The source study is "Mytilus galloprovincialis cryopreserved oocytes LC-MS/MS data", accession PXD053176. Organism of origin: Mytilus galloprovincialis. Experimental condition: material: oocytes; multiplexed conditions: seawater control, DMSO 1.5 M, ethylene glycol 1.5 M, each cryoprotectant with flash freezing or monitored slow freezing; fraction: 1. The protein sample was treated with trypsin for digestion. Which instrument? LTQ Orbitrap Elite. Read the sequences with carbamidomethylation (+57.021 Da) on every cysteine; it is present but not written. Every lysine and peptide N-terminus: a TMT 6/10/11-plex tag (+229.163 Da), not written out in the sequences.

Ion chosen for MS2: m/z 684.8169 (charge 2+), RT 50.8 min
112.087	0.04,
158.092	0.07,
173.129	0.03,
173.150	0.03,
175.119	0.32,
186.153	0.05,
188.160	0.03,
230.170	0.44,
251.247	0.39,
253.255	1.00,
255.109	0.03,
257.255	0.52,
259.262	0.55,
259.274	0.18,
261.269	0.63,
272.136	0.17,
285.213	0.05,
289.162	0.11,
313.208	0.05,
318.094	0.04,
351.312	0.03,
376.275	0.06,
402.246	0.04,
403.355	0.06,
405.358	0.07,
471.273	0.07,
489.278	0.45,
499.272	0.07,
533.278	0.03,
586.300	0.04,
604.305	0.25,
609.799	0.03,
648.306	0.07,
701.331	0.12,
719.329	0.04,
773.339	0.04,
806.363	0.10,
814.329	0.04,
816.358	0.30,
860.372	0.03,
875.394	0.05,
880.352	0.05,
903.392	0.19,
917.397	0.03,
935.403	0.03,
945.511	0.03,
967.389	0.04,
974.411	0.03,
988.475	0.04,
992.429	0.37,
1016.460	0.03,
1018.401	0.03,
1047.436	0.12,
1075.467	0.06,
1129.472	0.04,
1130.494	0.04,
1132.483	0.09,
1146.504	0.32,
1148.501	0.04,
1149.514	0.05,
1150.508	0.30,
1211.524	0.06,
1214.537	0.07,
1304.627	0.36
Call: M[Oxidation]GESDDSLNR, firm
Mods: oxidation on M1 | Chemical formula: C50[13C]4H90N15[15N]O23S | Theoretical neutral mass: 1367.6190 Da | Error: +0.2 ppm | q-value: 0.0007 | Protein match: 40S ribosomal protein S21 (MGAL_10B049522, A0A8B6CK63) | Protein positions: 62-71 | Species: Mytilus galloprovincialis | Residues whose order the peaks leave open: none
Ions assigned:
112.087	0.04 <imm R-NH3>,
158.092	0.07 <y1-NH3>,
173.129	0.03 <?>,
173.150	0.03 <?>,
175.119	0.32 <y1>,
186.153	0.05 <?>,
188.160	0.03 <?>,
230.170	0.44 <tag ion>,
251.247	0.39 <?>,
253.255	1.00 <?>,
255.109	0.03 <?>,
257.255	0.52 <?>,
259.262	0.55 <?>,
259.274	0.18 <?>,
261.269	0.63 <?>,
272.136	0.17 <y2-NH3>,
285.213	0.05 <?>,
289.162	0.11 <y2>,
313.208	0.05 <?>,
318.094	0.04 <int(SDD)>,
351.312	0.03 <?>,
376.275	0.06 <?>,
402.246	0.04 <y3>,
403.355	0.06 <?>,
405.358	0.07 <?>,
471.273	0.07 <?>,
489.278	0.45 <y4>,
499.272	0.07 <b3-CH4SO>,
533.278	0.03 <?>,
586.300	0.04 <y5-H2O>,
604.305	0.25 <y5>,
609.799	0.03 <?>,
648.306	0.07 <?>,
701.331	0.12 <b5-CH4SO>,
719.329	0.04 <y6>,
773.339	0.04 <?>,
806.363	0.10 <y7>,
814.329	0.04 <?>,
816.358	0.30 <b6-CH4SO>,
860.372	0.03 <?>,
875.394	0.05 <?>,
880.352	0.05 <b6>,
903.392	0.19 <b7-CH4SO>,
917.397	0.03 <y8-H2O>,
935.403	0.03 <y8>,
945.511	0.03 <?>,
967.389	0.04 <b7>,
974.411	0.03 <y9-H2O>,
988.475	0.04 <?>,
992.429	0.37 <y9>,
1016.460	0.03 <?>,
1018.401	0.03 <?>,
1047.436	0.12 <?>,
1075.467	0.06 <?>,
1129.472	0.04 <?>,
1130.494	0.04 <?>,
1132.483	0.09 <?>,
1146.504	0.32 <?>,
1148.501	0.04 <?>,
1149.514	0.05 <?>,
1150.508	0.30 <?>,
1211.524	0.06 <?>,
1214.537	0.07 <?>,
1304.627	0.36 <?>